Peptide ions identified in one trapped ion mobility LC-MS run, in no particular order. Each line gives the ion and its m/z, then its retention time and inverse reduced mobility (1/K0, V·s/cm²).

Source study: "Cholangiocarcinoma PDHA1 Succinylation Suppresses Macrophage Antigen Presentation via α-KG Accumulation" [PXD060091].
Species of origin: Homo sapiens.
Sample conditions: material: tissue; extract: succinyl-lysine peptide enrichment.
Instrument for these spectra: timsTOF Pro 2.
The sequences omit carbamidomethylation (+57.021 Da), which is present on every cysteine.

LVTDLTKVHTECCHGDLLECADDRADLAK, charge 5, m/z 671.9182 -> 1/K0 0.950, RT 29.1 min
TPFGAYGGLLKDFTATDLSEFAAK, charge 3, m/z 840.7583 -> 1/K0 0.990, RT 56.6 min
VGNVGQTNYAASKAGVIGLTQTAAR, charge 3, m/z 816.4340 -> 1/K0 1.034, RT 28.9 min
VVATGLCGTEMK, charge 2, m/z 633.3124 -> 1/K0 0.920, RT 19.1 min
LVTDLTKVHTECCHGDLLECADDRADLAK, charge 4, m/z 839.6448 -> 1/K0 1.030, RT 29.1 min
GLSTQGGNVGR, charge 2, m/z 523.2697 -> 1/K0 0.840, RT 7.1 min